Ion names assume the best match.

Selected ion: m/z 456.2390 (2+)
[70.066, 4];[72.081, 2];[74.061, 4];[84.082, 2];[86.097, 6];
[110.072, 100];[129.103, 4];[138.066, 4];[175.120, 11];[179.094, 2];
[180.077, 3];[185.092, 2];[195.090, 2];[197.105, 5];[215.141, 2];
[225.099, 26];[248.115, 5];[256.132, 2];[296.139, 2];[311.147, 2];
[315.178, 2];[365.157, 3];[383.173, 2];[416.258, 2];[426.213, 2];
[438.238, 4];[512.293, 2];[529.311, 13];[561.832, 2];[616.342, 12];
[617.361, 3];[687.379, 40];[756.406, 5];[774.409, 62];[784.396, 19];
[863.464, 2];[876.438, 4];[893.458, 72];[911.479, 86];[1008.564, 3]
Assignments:
y(1)	175.120
y(5)	529.311
y(6)	616.342
y(7)	687.379
y(8)	774.409
b(2)	225.099
b(3)	296.139
b(4)	383.173
y(8)-18	756.406
b(4)-18	365.157
a(2)	197.105
SP internal	185.092
ASP internal	256.132
P immonium	70.066
V immonium	72.081
H immonium	110.072
What it could be: {"HSASPASVR": "almost certain, 99%"}
Formula: C37H62N14O13
Monoisotopic mass: 910.4621 Da
Precursor mass error: +1.5 ppm
Intensity explained: 55%
Cleavages seen: 5 of 8
Precursor neutral mass: 910.463 Da

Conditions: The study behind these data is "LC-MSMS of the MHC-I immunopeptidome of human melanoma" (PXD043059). The sample comes from Homo sapiens. Experimental condition: extract: MHC class I immunoprecipitated peptides. Digestion protocol: none (no protease). The measurements were made on orbitrap.